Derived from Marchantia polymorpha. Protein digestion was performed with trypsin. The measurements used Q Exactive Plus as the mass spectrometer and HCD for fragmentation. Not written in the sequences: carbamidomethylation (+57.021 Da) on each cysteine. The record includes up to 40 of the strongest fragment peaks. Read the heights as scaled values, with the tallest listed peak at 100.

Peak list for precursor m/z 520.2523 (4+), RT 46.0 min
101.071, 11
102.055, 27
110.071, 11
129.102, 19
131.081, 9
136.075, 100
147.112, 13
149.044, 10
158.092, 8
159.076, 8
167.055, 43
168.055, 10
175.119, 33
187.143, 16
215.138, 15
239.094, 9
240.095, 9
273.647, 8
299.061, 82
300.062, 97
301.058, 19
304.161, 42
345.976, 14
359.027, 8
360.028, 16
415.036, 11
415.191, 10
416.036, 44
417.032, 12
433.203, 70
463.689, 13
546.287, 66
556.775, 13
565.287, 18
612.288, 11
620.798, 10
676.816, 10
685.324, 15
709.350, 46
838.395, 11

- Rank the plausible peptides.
  ITLHM[+15.9949]KEDQQEYLEER (high)

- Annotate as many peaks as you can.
  175.119 is y1; 304.161 is y2; 433.203 is y3; 546.287 is y4; 273.647 is y4^2; 709.350 is y5; 838.395 is y6; 215.138 is b2; 556.775 is b9^2; 620.798 is b10^2; 685.324 is b11^2; 158.092 is y1-NH3; 415.191 is y3-H2O; 612.288 is b10-NH3^2; 676.816 is b11-NH3^2; 187.143 is a2; 101.071 is immonium Q; 102.055 is immonium E; 110.071 is immonium H; 136.075 is immonium Y

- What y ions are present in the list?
  y1, y2, y3, y4, y5 and y6.

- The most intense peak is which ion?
  The peak at m/z 136.075 belongs to immonium Y, i.e. the immonium ion of tyrosine.